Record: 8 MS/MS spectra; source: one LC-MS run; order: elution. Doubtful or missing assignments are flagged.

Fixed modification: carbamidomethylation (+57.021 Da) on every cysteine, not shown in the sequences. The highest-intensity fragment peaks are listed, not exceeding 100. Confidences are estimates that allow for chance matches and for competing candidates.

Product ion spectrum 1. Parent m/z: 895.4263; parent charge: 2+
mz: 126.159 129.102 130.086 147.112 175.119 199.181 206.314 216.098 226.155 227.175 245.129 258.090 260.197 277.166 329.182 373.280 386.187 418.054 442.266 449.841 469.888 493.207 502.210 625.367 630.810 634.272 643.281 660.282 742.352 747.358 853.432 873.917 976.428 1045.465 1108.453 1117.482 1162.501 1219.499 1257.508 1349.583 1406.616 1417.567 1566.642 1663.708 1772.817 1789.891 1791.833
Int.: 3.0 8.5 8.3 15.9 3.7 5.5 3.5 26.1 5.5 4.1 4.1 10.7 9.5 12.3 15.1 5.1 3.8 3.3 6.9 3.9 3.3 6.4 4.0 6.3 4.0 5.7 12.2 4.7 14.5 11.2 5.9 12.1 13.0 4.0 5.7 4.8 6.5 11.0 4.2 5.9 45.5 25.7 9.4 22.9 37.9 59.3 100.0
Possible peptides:
  (+43.01)-DRVNDVCTNGQDLIK	0.65
Annotated peaks: 1417.567 [b12], 147.112 [y1], 742.352 [b6], 643.281 [b5], 260.197 [y2], 129.102 [y1-H2O], 130.086 [y1-NH3], 493.207 [b8-H2O(2+)], 373.280 [y3], 1117.482 [b9], 502.210 [b8(2+)]

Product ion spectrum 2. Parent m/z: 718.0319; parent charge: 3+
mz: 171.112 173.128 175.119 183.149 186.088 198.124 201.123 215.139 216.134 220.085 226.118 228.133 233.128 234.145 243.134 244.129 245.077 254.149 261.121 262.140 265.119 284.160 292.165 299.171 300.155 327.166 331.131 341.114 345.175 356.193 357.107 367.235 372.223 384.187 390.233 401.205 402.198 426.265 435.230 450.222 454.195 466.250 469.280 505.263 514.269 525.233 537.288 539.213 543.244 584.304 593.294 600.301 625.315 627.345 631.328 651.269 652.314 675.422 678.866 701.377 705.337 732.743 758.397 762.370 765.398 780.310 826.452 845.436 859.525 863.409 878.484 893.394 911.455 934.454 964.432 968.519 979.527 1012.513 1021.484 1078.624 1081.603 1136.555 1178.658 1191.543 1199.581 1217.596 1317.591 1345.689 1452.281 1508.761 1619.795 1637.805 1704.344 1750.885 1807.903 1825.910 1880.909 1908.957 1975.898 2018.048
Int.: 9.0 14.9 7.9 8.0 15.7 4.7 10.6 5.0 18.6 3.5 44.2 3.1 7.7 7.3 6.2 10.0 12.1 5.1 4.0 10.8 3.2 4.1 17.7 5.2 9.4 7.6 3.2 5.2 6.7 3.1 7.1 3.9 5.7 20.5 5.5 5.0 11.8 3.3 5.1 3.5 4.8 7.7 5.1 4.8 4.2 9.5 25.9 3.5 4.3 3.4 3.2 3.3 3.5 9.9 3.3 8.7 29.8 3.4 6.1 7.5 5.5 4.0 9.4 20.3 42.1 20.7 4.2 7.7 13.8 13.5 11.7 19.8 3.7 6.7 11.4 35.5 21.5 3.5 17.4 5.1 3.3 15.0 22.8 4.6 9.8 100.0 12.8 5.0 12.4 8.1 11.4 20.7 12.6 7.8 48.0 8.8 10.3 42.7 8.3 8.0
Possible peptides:
  (+43.01)-SLTGIEYKPVSATGAEDKDK	0.90
Monoisotopic mass: 2151.0695 Da
Precursor mass error: +2.0 ppm
Intensity explained: 47%
Annotated peaks: 1217.596 [y12], 1807.903 [y17], 226.118 [b2-H2O], 1908.957 [y18], 1637.805 [y15], 384.187 [b4-H2O], 762.370 [y7], 216.134 [a2], 292.165 [internal YK], 1021.484 [y10], 863.409 [y8], 245.077 [internal ED], 402.198 [b4], 1619.795 [y15-H2O], 262.140 [y2], 244.129 [b2], 1199.581 [y12-H2O], 300.155 [internal GIE], 171.112 [internal GI], 1508.761 [y14], 1750.885 [y16], 327.166 [b3-H2O], 934.454 [y9], 345.175 [b3], 243.134 [internal IE], 372.223 [y3-H2O], 390.233 [y3], 705.337 [y6], 401.205 [internal TGIE], 215.139 [internal LT], 1345.689 [y13], 505.263 [y4], 284.160 [internal PVS], 600.301 [y12-H2O(2+)]

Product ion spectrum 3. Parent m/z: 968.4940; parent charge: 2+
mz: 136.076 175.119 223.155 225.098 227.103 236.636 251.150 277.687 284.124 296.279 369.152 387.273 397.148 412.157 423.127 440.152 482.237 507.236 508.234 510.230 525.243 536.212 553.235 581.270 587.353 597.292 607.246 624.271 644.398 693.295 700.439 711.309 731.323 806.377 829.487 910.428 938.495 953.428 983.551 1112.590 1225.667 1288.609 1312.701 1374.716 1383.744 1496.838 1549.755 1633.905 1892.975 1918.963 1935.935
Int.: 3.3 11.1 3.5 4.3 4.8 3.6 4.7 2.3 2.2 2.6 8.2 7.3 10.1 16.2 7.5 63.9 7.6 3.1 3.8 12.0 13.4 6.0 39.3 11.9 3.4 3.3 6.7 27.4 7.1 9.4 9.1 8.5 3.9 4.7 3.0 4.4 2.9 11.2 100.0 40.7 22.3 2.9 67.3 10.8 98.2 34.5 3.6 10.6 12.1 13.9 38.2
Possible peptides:
  (+43.01)-GSDHLASLEPGELAELVR	0.85
Monoisotopic mass: 1934.9698 Da
Precursor mass error: +1.9 ppm
Intensity explained: 76%
Annotated peaks: 983.551 [y9], 1383.744 [y13], 1312.701 [y12], 440.152 [b4], 1112.590 [y10], 553.235 [b5], 1496.838 [y14], 624.271 [b6], 1225.667 [y11], 412.157 [a4], 525.243 [a5], 953.428 [b9], 175.119 [y1], 1633.905 [y15], 693.295 [b7-H2O], 700.439 [y6], 711.309 [b7], 387.273 [y3], 227.103 [internal EP], 806.377 [b8-H2O], 251.150 [internal HL], 223.155 [internal HL-CO], 587.353 [y5], 829.487 [y7], 284.124 [internal EPG]

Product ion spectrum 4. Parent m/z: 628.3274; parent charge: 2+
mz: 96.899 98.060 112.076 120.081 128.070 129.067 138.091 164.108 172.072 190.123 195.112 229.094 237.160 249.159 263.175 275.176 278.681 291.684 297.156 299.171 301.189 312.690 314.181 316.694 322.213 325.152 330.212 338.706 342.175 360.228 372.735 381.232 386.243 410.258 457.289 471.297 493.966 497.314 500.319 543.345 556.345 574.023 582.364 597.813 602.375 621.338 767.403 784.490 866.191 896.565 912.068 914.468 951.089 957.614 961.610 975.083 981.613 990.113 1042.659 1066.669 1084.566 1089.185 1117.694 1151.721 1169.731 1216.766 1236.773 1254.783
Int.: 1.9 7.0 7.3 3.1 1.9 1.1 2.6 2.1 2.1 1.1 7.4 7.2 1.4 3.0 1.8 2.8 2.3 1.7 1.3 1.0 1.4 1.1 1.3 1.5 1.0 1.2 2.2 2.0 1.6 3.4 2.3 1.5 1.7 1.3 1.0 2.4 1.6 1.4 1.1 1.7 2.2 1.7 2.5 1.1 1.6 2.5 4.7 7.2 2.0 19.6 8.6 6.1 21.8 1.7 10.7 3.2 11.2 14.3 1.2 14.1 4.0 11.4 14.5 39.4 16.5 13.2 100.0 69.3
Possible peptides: none found

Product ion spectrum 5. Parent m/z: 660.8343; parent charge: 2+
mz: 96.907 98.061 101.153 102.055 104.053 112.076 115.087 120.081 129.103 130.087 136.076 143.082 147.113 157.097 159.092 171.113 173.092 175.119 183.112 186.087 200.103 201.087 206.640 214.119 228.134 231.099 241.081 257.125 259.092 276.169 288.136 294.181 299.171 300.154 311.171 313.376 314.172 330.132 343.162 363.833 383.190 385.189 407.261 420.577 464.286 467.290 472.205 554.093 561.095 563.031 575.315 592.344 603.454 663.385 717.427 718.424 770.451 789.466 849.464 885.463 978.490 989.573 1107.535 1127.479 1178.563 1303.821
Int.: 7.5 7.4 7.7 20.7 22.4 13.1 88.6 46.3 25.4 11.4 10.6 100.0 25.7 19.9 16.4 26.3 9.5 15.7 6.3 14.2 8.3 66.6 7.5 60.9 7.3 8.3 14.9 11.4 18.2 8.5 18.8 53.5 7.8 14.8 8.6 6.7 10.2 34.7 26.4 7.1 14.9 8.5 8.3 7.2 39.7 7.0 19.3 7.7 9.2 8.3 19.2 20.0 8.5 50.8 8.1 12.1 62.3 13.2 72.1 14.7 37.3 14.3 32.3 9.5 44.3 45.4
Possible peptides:
  (+43.01)-VAEEWAQGIFK	0.90
Monoisotopic mass: 1319.6510 Da
Precursor mass error: +2.3 ppm
Intensity explained: 67%
Annotated peaks: 143.082 [b1], 115.087 [a1], 849.464 [y7], 201.087 [internal AE], 214.119 [b2], 294.181 [y2], 663.385 [y6], 120.081 [F immonium], 464.286 [y4], 978.490 [y8], 330.132 [internal AEE], 1107.535 [y9], 343.162 [b3], 171.113 [internal GI], 147.113 [y1], 129.103 [y1-H2O], 102.055 [E immonium], 592.344 [y5], 472.205 [b4], 575.315 [y5-NH3], 259.092 [internal EE], 159.092 [W immonium], 241.081 [internal EE-H2O], 186.087 [internal QG], 257.125 [internal AQG], 130.087 [y1-NH3], 173.092 [internal AE-CO], 276.169 [y2-H2O], 407.261 [y3], 231.099 [internal EE-CO], 200.103 [internal AQ], 299.171 [internal QGI]

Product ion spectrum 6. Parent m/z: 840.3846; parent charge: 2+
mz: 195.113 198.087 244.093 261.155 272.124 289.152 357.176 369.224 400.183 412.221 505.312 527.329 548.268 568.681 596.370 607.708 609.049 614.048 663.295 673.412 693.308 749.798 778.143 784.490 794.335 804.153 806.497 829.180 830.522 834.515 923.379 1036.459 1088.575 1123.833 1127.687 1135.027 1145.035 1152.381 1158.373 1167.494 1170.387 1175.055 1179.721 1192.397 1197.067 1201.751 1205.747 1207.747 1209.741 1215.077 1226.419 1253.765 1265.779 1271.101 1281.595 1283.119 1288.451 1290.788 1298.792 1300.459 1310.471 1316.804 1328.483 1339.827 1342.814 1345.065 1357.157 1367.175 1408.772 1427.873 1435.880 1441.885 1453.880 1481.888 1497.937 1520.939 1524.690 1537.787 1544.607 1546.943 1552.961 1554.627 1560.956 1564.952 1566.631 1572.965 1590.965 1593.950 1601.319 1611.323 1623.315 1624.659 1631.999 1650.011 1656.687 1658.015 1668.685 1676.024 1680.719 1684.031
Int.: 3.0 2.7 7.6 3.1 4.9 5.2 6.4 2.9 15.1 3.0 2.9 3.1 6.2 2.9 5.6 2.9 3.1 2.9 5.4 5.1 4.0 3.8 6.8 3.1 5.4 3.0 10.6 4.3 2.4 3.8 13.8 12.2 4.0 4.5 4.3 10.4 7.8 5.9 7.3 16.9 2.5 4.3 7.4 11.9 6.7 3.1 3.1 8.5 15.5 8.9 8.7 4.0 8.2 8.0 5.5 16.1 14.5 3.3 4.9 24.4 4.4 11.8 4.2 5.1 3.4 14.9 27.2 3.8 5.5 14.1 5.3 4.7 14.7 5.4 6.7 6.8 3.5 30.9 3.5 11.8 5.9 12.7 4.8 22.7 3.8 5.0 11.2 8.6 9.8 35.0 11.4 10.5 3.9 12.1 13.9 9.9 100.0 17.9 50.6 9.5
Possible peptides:
  (+43.01)-IDQLMIEMDGTENK	0.40
Annotated peaks: 1167.494 [y10], 400.183 [b3], 923.379 [y8], 1036.459 [y9], 548.268 [y5], 663.295 [y6], 794.335 [y7], 272.124 [b2], 261.155 [y2]

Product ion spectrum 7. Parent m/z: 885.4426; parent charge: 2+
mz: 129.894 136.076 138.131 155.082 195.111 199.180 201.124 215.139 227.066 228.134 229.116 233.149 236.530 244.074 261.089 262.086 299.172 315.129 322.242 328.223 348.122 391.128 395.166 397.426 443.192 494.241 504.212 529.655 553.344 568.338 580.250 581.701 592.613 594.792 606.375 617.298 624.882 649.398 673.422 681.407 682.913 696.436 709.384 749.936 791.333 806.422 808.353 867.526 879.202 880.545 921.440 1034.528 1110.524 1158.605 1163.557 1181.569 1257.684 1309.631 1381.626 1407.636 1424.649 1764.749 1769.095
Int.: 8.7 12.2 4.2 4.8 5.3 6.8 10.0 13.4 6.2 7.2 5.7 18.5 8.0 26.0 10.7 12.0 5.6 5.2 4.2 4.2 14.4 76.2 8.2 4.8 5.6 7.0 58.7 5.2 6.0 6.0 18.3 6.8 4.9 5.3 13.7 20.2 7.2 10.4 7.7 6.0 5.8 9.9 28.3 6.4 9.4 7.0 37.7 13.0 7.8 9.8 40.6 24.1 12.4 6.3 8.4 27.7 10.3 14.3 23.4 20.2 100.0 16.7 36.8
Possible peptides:
  (+43.01)-SMELLVEHQAQDILT	0.90
Monoisotopic mass: 1768.8666 Da
Precursor mass error: +2.3 ppm
Intensity explained: 47%
Annotated peaks: 1424.649 [b12], 391.128 [b3], 504.212 [b4], 1181.569 [b10], 244.074 [b2-H2O], 617.298 [b5], 1407.636 [b12-NH3], 233.149 [y2], 1309.631 [b11], 215.139 [y2-H2O], 1110.524 [b9], 262.086 [b2], 261.089 [internal ME], 1163.557 [b10-H2O], 395.166 [internal EHQ], 443.192 [internal QAQD], 315.129 [internal AQD], 328.223 [y3-H2O]

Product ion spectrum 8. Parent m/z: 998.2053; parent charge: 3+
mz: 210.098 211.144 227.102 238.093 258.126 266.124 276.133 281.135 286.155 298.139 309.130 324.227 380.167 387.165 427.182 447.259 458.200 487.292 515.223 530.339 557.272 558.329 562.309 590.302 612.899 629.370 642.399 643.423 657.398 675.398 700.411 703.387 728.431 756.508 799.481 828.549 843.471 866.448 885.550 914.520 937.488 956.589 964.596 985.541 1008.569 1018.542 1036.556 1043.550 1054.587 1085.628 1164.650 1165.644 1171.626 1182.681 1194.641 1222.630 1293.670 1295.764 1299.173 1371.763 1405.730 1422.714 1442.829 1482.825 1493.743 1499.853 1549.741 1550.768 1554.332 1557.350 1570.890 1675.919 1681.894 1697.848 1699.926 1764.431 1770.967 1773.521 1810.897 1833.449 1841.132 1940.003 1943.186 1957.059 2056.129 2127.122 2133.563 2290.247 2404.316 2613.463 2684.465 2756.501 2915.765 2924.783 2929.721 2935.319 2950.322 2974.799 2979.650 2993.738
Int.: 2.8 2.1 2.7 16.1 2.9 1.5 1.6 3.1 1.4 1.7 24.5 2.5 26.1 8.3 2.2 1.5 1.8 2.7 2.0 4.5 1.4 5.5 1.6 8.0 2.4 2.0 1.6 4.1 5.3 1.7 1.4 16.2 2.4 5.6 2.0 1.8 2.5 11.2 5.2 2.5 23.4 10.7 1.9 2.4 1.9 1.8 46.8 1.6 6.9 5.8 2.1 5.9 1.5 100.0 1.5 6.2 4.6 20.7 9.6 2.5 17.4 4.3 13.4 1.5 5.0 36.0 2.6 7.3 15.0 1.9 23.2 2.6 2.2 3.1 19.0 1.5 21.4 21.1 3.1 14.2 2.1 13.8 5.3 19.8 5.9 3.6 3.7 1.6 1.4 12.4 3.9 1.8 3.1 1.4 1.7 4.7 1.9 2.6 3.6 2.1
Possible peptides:
  (+43.01)-GHAAPILYAVWAEAGFLPEAELLNLRK	0.90
Monoisotopic mass: 2991.5971 Da
Precursor mass error: -1.0 ppm
Intensity explained: 75%
Annotated peaks: 1182.681 [y10], 1036.556 [b10], 1499.853 [y13], 380.167 [b4], 309.130 [b3], 937.488 [b9], 1570.890 [y14], 1770.967 [y16], 1295.764 [y11], 1957.059 [y17], 1699.926 [y15], 703.387 [b7], 238.093 [b2], 1940.003 [y17-NH3], 1442.829 [y12], 866.448 [b8], 956.589 [y8], 387.165 [internal WAE], 590.302 [b6], 1550.768 [b15], 1222.630 [b11], 2056.129 [y18], 1165.644 [y10-NH3], 1085.628 [y9], 756.508 [y6], 558.329 [internal PILYA], 657.398 [internal PILYAV], 885.550 [y7], 1493.743 [b14], 1293.670 [b12], 530.339 [y4], 1422.714 [b13], 643.423 [y5], 2684.465 [y24], 1697.848 [b16], 281.135 [a3], 210.098 [a2], 227.102 [internal PE], 487.292 [internal PILY], 324.227 [internal PIL], 427.182 [internal PEAE], 211.144 [internal PI], 458.200 [internal WAEA], 1018.542 [b10-H2O], 298.139 [internal PEA], 562.309 [a6], 276.133 [internal AGF], 447.259 [internal LYAV], 1482.825 [y13-NH3], 1194.641 [a11], 286.155 [internal VW]

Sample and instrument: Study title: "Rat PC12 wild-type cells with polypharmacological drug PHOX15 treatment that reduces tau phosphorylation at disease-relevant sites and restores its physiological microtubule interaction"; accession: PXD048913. Sample organism: Rattus norvegicus. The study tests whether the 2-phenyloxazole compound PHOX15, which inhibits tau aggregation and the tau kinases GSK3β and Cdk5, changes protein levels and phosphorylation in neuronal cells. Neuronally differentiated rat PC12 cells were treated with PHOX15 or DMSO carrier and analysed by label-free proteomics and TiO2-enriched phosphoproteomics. Digestion protease: trypsin. Measurements were performed with Q Exactive as the instrument.